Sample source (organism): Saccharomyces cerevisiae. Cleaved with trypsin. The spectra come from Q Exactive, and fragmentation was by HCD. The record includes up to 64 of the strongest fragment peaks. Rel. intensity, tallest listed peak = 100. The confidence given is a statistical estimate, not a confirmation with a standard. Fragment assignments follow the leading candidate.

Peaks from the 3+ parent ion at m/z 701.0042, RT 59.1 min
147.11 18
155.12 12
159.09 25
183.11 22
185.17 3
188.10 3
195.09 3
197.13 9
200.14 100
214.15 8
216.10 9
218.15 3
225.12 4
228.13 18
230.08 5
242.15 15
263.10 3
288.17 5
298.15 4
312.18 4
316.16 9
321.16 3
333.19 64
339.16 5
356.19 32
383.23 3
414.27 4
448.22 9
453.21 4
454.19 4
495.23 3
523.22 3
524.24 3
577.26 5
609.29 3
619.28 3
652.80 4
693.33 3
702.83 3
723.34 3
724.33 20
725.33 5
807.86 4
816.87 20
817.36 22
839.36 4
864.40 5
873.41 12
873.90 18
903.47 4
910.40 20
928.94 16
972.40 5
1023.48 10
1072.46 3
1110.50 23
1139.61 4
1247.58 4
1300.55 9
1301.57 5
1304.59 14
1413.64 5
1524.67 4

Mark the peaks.
- 147.11: y1
- 159.09: W immonium
- 195.09: internal GH
- 200.14: a2
- 216.10: y3-NH3^2+
- 228.13: b2
- 230.08: internal GGD
- 242.15: internal LQ
- 263.10: internal DF
- 316.16: y2-NH3
- 333.19: y2
- 339.16: b3-NH3
- 356.19: b3
- 448.22: y3
- 577.26: y4
- 652.80: y11^2+
- 693.33: y12-H2O^2+
- 724.33: y5
- 807.86: y15-H2O^2+
- 816.87: y15^2+
- 839.36: y6
- 864.40: y16-H2O^2+
- 873.41: y16^2+
- 910.40: y7
- 1023.48: y8
- 1110.50: y9
- 1304.59: y11

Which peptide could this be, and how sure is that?
NLQLGGDVGHSIADFEDWK - firm

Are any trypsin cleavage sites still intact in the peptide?
No.

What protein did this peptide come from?
Protein EAP1 (EAP1, P36041), residues 217 to 235.